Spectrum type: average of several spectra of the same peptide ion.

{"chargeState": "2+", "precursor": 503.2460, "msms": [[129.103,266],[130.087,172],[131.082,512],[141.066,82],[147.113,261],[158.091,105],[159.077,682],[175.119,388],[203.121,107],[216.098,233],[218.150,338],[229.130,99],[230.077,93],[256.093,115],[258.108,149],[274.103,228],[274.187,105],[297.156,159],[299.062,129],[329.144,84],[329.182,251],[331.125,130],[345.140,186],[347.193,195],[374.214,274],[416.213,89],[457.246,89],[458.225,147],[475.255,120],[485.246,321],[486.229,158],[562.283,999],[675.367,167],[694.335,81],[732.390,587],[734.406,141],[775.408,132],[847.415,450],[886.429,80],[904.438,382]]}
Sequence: TGDGLSQEAK
Probability: 0.99
Lower-ranked matches: nothing close
PTMs: none | Molecular formula: C40H68N12O18 | Matched intensity: 75% | Backbone bonds with an ion: 9 of 9
Fragment assignments:
- y1-H2O+, 129.10
- y1-NH3+, 130.09
- a2+, 131.08
- b2-H2O+, 141.07
- y1+, 147.11
- b2+, 159.08
- internal SQ, 216.10
- y2+, 218.15
- internal GDG, 230.08
- b3-H2O+, 256.09
- internal QE, 258.11
- b3+, 274.10
- internal QEA, 329.14
- y3-H2O+, 329.18
- b4+, 331.13
- internal SQE, 345.14
- y3+, 347.19
- y4-H2O+, 457.25
- y4-NH3+, 458.23
- y4+, 475.26
- y5+, 562.28
- y6+, 675.37
- y7+, 732.39
- y8+, 847.42
- y9-H2O+, 886.43
- y9+, 904.44

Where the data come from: Species: Escherichia coli. The fragments were produced by HCD.